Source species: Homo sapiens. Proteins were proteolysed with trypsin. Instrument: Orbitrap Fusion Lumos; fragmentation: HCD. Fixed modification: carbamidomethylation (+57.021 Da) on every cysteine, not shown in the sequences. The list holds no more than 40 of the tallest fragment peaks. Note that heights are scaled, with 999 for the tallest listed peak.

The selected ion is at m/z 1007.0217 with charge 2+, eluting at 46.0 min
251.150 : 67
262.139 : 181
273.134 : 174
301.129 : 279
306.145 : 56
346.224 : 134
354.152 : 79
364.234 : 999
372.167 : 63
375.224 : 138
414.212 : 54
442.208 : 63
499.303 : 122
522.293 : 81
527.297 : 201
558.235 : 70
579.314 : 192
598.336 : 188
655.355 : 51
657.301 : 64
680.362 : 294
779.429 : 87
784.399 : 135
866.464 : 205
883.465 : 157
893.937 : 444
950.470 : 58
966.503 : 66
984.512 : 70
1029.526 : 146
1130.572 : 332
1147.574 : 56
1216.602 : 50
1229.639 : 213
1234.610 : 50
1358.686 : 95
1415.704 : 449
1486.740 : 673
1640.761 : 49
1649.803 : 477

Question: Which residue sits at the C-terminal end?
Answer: K = lysine.

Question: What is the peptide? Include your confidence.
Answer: LLHYAGEVTYSVTGFLDK
Certainty: 99%

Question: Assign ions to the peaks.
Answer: 251.150 is int(LH), 262.139 is y2, 273.134 is int(HY-CO), 301.129 is int(HY), 306.145 is int(TGF), 346.224 is b3-H2O, 364.234 is b3, 372.167 is int(HYA), 375.224 is y3, 414.212 is int(LHY), 499.303 is a4, 522.293 is y4, 527.297 is b4, 579.314 is y5, 598.336 is b5, 655.355 is b6, 680.362 is y6, 779.429 is y7, 784.399 is b7, 866.464 is y8, 883.465 is b8, 893.937 is y16++, 950.470 is y17++, 966.503 is b9-H2O, 984.512 is b9, 1029.526 is y9, 1130.572 is y10, 1147.574 is b10, 1216.602 is b11-H2O, 1229.639 is y11, 1234.610 is b11, 1358.686 is y12, 1415.704 is y13, 1486.740 is y14, 1649.803 is y15

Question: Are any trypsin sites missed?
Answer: Zero.

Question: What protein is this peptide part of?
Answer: Unconventional myosin-Ic (MYO1C, O00159), residues 544 to 561.